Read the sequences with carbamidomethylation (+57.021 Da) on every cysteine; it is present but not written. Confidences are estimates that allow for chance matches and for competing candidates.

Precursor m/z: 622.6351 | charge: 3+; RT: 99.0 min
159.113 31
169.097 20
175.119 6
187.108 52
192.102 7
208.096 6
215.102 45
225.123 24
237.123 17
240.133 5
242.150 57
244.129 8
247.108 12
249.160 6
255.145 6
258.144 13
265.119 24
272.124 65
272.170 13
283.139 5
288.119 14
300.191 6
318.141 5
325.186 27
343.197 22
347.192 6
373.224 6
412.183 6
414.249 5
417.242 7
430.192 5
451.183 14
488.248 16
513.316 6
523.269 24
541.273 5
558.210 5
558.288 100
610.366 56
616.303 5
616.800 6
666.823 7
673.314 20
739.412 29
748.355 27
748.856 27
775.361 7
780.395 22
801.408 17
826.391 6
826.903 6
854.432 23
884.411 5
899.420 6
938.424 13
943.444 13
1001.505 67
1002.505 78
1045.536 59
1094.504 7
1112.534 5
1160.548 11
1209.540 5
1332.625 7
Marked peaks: 347.19 = y3 | 558.29 = y5 | 673.31 = y6 | 801.41 = y7 | 1045.54 = y9 | 523.27 = y9++ | 1160.55 = y10 | 616.30 = y11++ | 1332.63 = y12 | 666.82 = y12++ | 748.36 = y13++ | 826.39 = y15++ | 215.10 = b2 | 272.12 = b3 | 258.14 = y2-H2O | 187.11 = a2 | 244.13 = a3 | 283.14 = internal PNA | 288.12 = internal TAD | 373.22 = internal PFK | 412.18 = internal PNAE | 451.18 = internal YTAD | 488.25 = internal DPFK | 616.80 = y11++ isotope | 748.86 = y13++ isotope
Candidate peptides: {"VDGVYTADPFKDPNAEK": "near certain, 99%"}
Molecular formula: C83H124N20O29
Intensity explained: 46%
Backbone bonds with an ion: 11 of 16
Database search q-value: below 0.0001
Protein match: Uridylate kinase (pyrH, O82852)
Residues: 170-186
Order taken from the database: V1-D2, P9-F10, P13-N14, A15-K17
Looks chimeric with: LQFDEPVAAPR [z=2] - 175.12 = y1 | 242.15 = b2 | 272.17 = y2 | 414.25 = y4 | 513.32 = y5 | 610.37 = y6 | 739.41 = y7 | 854.43 = y8 | 1001.51 = y9

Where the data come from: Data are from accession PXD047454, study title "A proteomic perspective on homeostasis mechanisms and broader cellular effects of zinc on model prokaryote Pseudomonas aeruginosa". Source organism: Pseudomonas aeruginosa PAO1. Sample conditions: material: cells; medium: M9 minimal medium; time: 16 h (mid-log phase). The proteins were cleaved with trypsin. Instrument | Q Exactive.